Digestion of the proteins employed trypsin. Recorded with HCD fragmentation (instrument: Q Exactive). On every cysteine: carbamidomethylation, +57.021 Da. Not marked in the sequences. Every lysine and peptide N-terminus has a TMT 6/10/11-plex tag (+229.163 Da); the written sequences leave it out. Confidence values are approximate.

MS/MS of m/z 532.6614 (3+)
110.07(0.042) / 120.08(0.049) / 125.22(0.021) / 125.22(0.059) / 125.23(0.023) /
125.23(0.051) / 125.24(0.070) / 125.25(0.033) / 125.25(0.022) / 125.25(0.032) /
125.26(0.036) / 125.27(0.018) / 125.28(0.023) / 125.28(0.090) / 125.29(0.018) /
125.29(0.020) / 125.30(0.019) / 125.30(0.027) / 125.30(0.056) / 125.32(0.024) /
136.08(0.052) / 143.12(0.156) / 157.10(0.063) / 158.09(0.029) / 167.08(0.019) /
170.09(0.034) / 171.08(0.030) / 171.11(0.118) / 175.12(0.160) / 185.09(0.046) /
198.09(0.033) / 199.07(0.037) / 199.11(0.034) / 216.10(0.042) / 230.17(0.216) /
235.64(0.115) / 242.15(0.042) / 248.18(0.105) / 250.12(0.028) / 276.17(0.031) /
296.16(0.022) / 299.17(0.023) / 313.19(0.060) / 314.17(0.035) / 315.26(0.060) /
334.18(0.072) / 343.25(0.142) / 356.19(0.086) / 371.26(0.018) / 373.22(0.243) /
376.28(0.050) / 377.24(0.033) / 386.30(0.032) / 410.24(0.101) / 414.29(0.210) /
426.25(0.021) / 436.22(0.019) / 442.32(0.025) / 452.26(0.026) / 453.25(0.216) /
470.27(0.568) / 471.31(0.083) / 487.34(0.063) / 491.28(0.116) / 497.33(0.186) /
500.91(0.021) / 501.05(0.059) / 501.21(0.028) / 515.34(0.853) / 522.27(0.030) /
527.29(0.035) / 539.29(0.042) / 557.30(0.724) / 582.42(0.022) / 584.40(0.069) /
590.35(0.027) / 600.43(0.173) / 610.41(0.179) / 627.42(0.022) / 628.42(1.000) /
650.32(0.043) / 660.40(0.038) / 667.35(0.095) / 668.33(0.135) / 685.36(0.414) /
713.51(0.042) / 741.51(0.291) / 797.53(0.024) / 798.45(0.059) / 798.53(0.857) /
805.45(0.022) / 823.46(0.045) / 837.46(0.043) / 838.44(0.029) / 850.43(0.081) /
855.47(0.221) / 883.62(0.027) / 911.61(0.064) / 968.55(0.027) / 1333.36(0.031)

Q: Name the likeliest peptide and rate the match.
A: LATLLGLQSPPTR
Assignment confidence: 0.99

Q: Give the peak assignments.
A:
- int. LG-CO, 143.12
- int. SP-CO, 157.10
- y1-NH3, 158.09
- int. SP-H2O, 167.08
- int. LG, 171.11
- y1, 175.12
- int. SP, 185.09
- int. QS-H2O, 198.09
- int. PT, 199.11
- int. QS, 216.10
- cleaved tag, 230.17
- y4 2+, 235.64
- int. LQ, 242.15
- y2, 276.17
- int. PPT, 296.16
- int. GLQ, 299.17
- a1, 315.26
- y6-H2O 2+, 334.18
- b1, 343.25
- y3-NH3, 356.19
- y3, 373.22
- a2, 386.30
- b2, 414.29
- y4-H2O, 452.26
- y4-NH3, 453.25
- y4, 470.27
- a3, 487.34
- b3-H2O, 497.33
- b3, 515.34
- y5-H2O, 539.29
- y5, 557.30
- a4, 600.43
- b4-H2O, 610.41
- b4, 628.42
- y6-H2O, 667.35
- y6-NH3, 668.33
- y6, 685.36
- a5, 713.51
- b5, 741.51
- y7, 798.45
- b6, 798.53
- y8-H2O, 837.46
- y8-NH3, 838.44
- y8, 855.47
- a7, 883.62
- b7, 911.61
- y9, 968.55

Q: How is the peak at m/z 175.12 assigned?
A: The annotation at m/z 175.12 is y1, which stands for the last residue (R), charge 1+.

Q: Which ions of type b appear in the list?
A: b1, b2, b3, b4, b5, b6 and b7.

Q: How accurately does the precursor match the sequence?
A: Computed m/z 532.6609, giving +0.9 ppm error.